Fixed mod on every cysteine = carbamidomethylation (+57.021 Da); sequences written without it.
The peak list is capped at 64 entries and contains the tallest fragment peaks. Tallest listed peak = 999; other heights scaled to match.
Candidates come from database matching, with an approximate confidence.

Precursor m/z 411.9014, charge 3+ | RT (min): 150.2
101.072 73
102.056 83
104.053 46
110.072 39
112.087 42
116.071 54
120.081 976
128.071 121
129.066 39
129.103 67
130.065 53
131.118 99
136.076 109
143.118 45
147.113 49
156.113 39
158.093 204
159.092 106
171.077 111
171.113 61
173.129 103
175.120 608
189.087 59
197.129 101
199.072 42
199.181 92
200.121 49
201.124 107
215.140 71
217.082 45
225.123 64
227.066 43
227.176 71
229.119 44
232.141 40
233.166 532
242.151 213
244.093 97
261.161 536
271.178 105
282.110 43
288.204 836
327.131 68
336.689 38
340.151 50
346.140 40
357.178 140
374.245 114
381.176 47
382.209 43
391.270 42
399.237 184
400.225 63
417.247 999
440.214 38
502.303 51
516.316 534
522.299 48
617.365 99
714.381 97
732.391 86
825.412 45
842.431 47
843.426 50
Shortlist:
1) FLLQDTVELR - confident
Mods: none
Mass error: +4.8 ppm
Share of listed intensity explained: 79%
Bond coverage: 8 of 9
Order not shown by the fragments: F1-L2
Fragment ions:
  175.12 y(1)
  288.20 y(2)
  417.25 y(3)
  516.32 y(4)
  617.37 y(5)
  732.39 y(6)
  261.16 b(2)
  374.25 b(3)
  502.30 b(4)
  158.09 y(1)-NH3
  271.18 y(2)-NH3
  399.24 y(3)-H2O
  200.12 y(3)-H2O++
  714.38 y(6)-H2O
  843.43 y(7)-NH3
  233.17 a(2)
  173.13 int(TV-CO)
  189.09 int(DT-CO)
  199.07 int(DT-H2O)
  199.18 int(LL-CO)
  201.12 int(TV)
  217.08 int(DT)
  227.18 int(LL)
  229.12 int(VE)
  242.15 int(LQ)
  244.09 int(QD)
  357.18 int(LQD)
  101.07 imm. Q
  102.06 imm. E
  112.09 imm. R-NH3
  120.08 imm. F

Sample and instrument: The material is from Homo sapiens. Experimental condition: material: colorectal tissue, microdissected cells (FFPE); clinical group: cancer. Digestion: trypsin. Ion dissociation was performed by HCD.